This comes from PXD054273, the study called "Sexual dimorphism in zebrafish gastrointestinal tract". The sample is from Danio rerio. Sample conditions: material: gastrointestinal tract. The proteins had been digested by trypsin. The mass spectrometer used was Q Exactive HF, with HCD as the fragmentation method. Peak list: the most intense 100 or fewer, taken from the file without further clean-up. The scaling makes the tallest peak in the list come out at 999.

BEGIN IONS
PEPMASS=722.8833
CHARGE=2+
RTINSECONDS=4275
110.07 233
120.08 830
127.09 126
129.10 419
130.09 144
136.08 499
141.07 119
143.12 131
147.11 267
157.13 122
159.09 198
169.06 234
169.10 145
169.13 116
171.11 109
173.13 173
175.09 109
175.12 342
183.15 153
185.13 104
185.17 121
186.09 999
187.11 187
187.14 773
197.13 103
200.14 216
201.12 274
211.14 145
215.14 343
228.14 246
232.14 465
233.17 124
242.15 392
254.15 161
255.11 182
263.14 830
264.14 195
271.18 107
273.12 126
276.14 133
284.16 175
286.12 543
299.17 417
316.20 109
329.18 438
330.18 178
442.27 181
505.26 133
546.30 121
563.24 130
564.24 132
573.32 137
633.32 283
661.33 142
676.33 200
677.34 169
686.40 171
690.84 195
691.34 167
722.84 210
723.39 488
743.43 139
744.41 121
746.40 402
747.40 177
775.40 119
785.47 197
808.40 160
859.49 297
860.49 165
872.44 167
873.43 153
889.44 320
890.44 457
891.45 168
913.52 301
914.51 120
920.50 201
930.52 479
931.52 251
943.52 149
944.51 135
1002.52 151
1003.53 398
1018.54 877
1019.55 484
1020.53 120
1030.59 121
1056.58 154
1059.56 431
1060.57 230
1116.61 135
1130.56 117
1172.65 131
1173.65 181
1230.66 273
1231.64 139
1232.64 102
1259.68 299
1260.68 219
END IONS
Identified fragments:
y1 175.12
y4 505.26
y5 633.32
y6 746.40
y7 859.49
y8 930.52
y9 1059.56
y10 1172.65
y11 1259.68
b2 186.09
b3 273.12
y2-NH3 271.18
b2-NH3 169.06
b3-H2O 255.11
y6 isotope 747.40
y7 isotope 860.49
y8 isotope 931.52
y9 isotope 1060.57
y10 isotope 1173.65
y11 isotope 1260.68
Likeliest peptide: GQSLEALLQC(cam)GLR (prob. 99%)
Theoretical neutral mass: 1443.7504 Da
Mass error: +1.1 ppm
Share of listed intensity explained: 23%
Backbone bonds with an ion: 9 of 12
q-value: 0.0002
Source protein: Bcl-2-like protein 13 isoform X1 (bcl2l13, A0AC58HTL8)
Residues: 167-179
Protein's organism: Danio rerio